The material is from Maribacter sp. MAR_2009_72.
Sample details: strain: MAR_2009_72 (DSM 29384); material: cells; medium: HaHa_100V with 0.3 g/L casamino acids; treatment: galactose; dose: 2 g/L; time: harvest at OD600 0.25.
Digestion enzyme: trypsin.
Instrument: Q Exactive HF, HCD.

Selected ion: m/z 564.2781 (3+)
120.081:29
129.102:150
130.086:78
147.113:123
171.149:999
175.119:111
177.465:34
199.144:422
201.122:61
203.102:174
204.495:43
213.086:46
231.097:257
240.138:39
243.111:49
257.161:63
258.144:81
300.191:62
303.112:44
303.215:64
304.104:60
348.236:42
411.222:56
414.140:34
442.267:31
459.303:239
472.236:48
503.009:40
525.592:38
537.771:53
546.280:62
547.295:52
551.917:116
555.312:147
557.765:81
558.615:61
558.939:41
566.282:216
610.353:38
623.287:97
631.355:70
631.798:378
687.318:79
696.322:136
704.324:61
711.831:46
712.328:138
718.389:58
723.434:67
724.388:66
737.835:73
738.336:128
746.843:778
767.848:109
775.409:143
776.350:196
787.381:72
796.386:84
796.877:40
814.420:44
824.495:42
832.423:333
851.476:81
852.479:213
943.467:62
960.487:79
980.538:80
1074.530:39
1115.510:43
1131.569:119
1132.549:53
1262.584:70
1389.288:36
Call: VVTQ(deam)MGNQGGSGDGVRK (very high)
Formula: C67H115N23O26S; Theoretical neutral mass: 1689.8104 Da; Explained intensity: 71%; Bonds covered: 14 of 16
Ion assignments: y1-H2O 129.102 | y1-NH3 130.086 | y1 147.113 | a2 171.149 | b2 199.144 | VT internal 201.122 | TQ(deam)-CO internal 203.102 | TQ(deam)-H2O internal 213.086 | TQ(deam) internal 231.097 | NQ internal 243.111 | b3 300.191 | MGN internal 303.112 | y2 303.215 | b4-H2O 411.222 | y4 459.303 | y10-NH3++ 472.236 | y11++ 537.771 | y12-NH3++ 557.765 | y12++ 566.282 | y13-NH3++ 623.287 | y6 631.355 | y13++ 631.798 | y14-H2O++ 687.318 | y14++ 696.322 | y7 718.389 | y15-H2O++ 737.835 | y15-NH3++ 738.336 | y15++ 746.843 | y8 775.409 | y16-H2O++ 787.381 | y16++ 796.386 | y9-H2O 814.420 | y9 832.423 | y10-NH3 943.467 | y10 960.487 | y11 1074.530 | y12 1131.569 | y13 1262.584